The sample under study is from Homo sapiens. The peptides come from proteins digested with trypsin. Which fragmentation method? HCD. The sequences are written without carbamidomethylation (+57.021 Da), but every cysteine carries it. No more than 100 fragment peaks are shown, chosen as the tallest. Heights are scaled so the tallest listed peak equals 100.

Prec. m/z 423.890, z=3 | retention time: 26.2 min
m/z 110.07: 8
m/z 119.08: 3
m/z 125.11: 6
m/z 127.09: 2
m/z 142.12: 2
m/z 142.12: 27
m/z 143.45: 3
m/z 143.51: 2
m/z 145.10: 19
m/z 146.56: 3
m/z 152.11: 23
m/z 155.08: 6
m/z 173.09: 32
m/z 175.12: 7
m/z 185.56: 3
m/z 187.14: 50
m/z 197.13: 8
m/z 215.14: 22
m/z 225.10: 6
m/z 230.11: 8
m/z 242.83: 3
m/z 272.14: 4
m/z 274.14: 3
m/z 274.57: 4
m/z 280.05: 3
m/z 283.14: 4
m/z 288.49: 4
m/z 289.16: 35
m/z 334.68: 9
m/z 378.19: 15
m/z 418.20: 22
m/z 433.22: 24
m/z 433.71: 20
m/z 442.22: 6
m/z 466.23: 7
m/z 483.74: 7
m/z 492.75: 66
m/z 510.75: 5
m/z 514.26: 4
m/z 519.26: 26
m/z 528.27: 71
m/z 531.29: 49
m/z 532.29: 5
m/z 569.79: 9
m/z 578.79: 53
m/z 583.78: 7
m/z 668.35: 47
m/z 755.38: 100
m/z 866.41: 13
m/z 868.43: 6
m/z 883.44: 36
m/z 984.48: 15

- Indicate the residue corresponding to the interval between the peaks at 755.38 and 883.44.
  The spacing of 128.06 matches glutamine (Q), whose residue mass is 128.06.

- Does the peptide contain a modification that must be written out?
  No, none.

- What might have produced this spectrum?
  LTATQSHLENR
Chance of being right: 99%

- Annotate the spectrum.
  - 755.38: y(6)
- 528.27: y(9)++
- 492.75: y(8)++
- 578.79: y(10)++
- 187.14: a(2)
- 531.29: y(4)
- 668.35: y(5)
- 883.44: y(7)
- 289.16: y(2)
- 173.09: TA internal
- 519.26: y(9)-H2O++
- 433.22: y(7)-H2O++
- 215.14: b(2)
- 418.20: y(3)
- 433.71: y(7)-NH3++
- 145.10: TA-CO internal
- 984.48: y(8)
- 378.19: y(6)++
- 866.41: y(7)-NH3
- 334.68: y(5)++
- 569.79: y(10)-H2O++
- 230.11: TQ internal
- 197.13: b(2)-H2O
- 110.07: H immonium
- 483.74: y(8)-H2O++
- 175.12: y(1)
- 225.10: SH internal
- 155.08: TA-H2O internal
- 442.22: y(7)++
- 514.26: y(4)-NH3
- 272.14: y(2)-NH3
- 274.14: TAT internal

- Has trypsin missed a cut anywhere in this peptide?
  No site was missed.

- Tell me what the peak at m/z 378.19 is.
  mz=378.19; ion=y(6)++; description=the last 6 residues (SHLENR), charge 2+

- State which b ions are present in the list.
  b2.

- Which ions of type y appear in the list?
  y1, y2, y3, y4, y5, y6, y7, y8, y9 and y10.